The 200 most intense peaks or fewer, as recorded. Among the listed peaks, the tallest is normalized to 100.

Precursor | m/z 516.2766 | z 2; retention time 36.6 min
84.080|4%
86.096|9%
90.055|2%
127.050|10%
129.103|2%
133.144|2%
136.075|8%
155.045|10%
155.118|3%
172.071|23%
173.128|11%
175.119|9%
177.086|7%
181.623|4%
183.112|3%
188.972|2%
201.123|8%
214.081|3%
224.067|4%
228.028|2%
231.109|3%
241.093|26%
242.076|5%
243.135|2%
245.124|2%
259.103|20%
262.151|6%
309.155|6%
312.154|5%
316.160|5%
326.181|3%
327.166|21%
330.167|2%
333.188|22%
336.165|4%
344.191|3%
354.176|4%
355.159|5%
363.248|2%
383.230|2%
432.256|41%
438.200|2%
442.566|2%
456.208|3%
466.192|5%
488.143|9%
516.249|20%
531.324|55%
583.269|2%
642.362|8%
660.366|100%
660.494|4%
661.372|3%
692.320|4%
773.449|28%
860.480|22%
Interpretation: GNSLEVVASR (99%)
Mods: none
Calculated monoisotopic mass: 1030.5407 Da
Precursor error: -2.0 ppm
Bonds covered: 8 of 9
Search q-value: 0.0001
Order not shown by the fragments: G1-N2
Ion assignments: [(660.37, "y6+"), (531.32, "y5+"), (432.26, "y4+"), (773.45, "y7+"), (241.09, "b3-H2O+"), (172.07, "b2+"), (333.19, "y3+"), (860.48, "y8+"), (259.10, "b3+"), (173.13, "internal SL-CO"), (155.05, "b2-NH3+"), (86.10, "immonium L/I"), (175.12, "y1+"), (642.36, "y6-H2O+"), (201.12, "internal SL"), (262.15, "y2+"), (316.16, "y3-NH3+"), (355.16, "b4-NH3+"), (242.08, "b3-NH3+"), (312.15, "internal SLE-H2O"), (354.18, "b4-H2O+"), (231.11, "a3+"), (183.11, "internal SL-H2O"), (661.37, "y6+ isotope"), (245.12, "y2-NH3+"), (243.14, "internal LE"), (583.27, "b6-NH3+"), (330.17, "internal SLE")]

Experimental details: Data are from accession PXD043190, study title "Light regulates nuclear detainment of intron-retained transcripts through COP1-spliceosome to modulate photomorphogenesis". Sample organism: Arabidopsis thaliana. The sample: genotype: DCS1 overexpression (YFP tag); treatment: immunoprecipitation bait DCS1 (YFP tag). Enzyme: trypsin. Fragment spectra were generated by HCD and measured on Orbitrap Fusion.